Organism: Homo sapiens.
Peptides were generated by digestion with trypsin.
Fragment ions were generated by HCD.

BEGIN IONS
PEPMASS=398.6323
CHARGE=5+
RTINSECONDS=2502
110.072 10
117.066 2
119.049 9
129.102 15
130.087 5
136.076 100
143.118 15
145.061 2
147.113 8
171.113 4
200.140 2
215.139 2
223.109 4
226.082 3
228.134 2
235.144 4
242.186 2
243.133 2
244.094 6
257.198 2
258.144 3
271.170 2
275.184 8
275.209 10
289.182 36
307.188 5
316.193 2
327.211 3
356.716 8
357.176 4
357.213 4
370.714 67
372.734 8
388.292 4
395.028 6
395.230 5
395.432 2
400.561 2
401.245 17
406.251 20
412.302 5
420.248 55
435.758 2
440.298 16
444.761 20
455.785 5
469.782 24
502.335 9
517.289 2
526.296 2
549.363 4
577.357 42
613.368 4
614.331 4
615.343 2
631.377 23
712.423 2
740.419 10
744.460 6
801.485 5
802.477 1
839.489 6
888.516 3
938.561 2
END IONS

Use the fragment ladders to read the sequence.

Since the precursor at m/z 398.6323 has charge 5+, its neutral mass is 1988.125 Da.

y series | from C-terminus | start H2O + H+ (19.018):
y1 147.113: +128.095 = K
y2 275.209: +128.096 = K
y3 388.292: +113.083 = L/I
y4 502.335: +114.043 = N
y5 631.377: +129.042 = E
y6 744.460: +113.083 = L/I
y7 801.485: +57.025 = G
y8 888.516: +87.031 = S
Remainder from the last y ion to MH+: 1100.62 = a stretch of undetermined residues

With a proton (1.007) as the starting point, the b ladder from the N-terminus reads:
b? 327.211: +326.204 = a stretch of undetermined residues
b? 440.298: +113.087 = L/I
b? 577.357: +137.059 = H
b? 740.419: +163.062 = Y
b? 839.489: +99.070 = V
b? 938.561: +99.072 = V

b 938.561 plus y 888.516 differs from the neutral mass plus two protons by 163.06 = Y

The steps fix {326.204}LHYVVYSGLENLKK, where a mass stands for residues that they leave open. Leu and Ile weigh the same, so both are written L.

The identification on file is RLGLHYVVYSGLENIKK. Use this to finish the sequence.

326.204 Da is RLG, whose residues add up to 326.207.
The whole peptide comes to 1988.121 Da, against 1988.125 measured.

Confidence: firm, 99%
Peak identities: 110.072 -> imm. H, 117.066 -> internal-SG-CO, 129.102 -> y1-H2O, 130.087 -> y1-NH3, 136.076 -> imm. Y, 143.118 -> internal-LG-CO, 145.061 -> internal-SG, 147.113 -> y1, 171.113 -> internal-LG, 200.140 -> internal-NI-CO, 215.139 -> internal-LE-CO, 226.082 -> internal-EN-H2O, 228.134 -> internal-NI, 242.186 -> internal-IK, 243.133 -> internal-LE, 244.094 -> internal-EN, 257.198 -> y2-H2O, 258.144 -> internal-SGL, 275.209 -> y2, 289.182 -> b5++, 307.188 -> y5-H2O++, 316.193 -> y5++, 327.211 -> b3, 357.176 -> internal-LEN, 370.714 -> b6++, 372.734 -> y6++, 388.292 -> y3, 395.028 -> p-H2O^5, 395.230 -> p-NH3^5, 395.432 -> p-NH3^5 isotope, 401.245 -> y7++, 412.302 -> a4, 420.248 -> b7++, 435.758 -> y8-H2O++, 440.298 -> b4, 444.761 -> y8++, 469.782 -> b8++, 502.335 -> y4, 517.289 -> y13+++, 526.296 -> y9++, 549.363 -> a5, 577.357 -> b5, 613.368 -> y5-H2O, 614.331 -> b11-H2O++, 631.377 -> y5, 712.423 -> a6, 740.419 -> b6, 744.460 -> y6, 801.485 -> y7, 839.489 -> b7, 888.516 -> y8, 938.561 -> b8